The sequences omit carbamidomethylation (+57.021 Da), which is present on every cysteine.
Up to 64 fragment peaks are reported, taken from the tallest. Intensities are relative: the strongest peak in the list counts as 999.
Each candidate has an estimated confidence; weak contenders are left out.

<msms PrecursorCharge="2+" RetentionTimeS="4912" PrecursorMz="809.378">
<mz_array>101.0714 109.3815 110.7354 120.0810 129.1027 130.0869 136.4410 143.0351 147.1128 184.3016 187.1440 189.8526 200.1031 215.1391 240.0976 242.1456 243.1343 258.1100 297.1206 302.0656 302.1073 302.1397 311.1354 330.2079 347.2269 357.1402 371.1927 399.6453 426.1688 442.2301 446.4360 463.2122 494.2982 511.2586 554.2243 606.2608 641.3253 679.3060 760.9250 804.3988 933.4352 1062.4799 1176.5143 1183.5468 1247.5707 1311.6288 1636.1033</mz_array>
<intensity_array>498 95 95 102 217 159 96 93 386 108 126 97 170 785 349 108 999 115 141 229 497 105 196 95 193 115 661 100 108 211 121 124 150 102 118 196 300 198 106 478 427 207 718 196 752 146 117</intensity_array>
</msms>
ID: IEQANEEYM[Oxidation]FSLK - very high, 99%
PTMs: oxidation on M9
Monoisotopic mass: 1616.7392 Da
Matched intensity: 71%
Bonds covered: 10 of 12
Protein: Universal stress protein (BSQ49_00220, A0A3Q8CKZ3)
Location: 65-77
Taxon: Liquorilactobacillus hordei
Residues whose order the peaks leave open: I1-E2, S11-L12
Annotation: b2 243.1343; a2 215.1391; y10 1247.5707; y9 1176.5143; b3 371.1927; immonium Q 101.0714; y6 804.3988; y7 933.4352; y1 147.1128; internal EQ-H2O 240.0976; y5 641.3253; y1-H2O 129.1027; b4 442.2301; y8 1062.4799; y11-H2O²⁺ 679.3060; y3 347.2269; internal QA 200.1031; y1-NH3 130.0869; y4 494.2982; y11-CH4SO 1311.6288; internal EQ 258.1100; immonium F 120.0810; y3-NH3 330.2079

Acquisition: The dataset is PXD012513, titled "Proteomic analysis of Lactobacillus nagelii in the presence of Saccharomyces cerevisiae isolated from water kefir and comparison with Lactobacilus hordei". Sample details: organism: Liquorilactobacillus hordei; strain: TMW 1.1822; material: whole culture cells; treatment: none (single culture); time: 10 hour; medium: water kefir medium. Digestion protease: trypsin. Spectra were acquired by HCD fragmentation; the instrument was Q Exactive HF.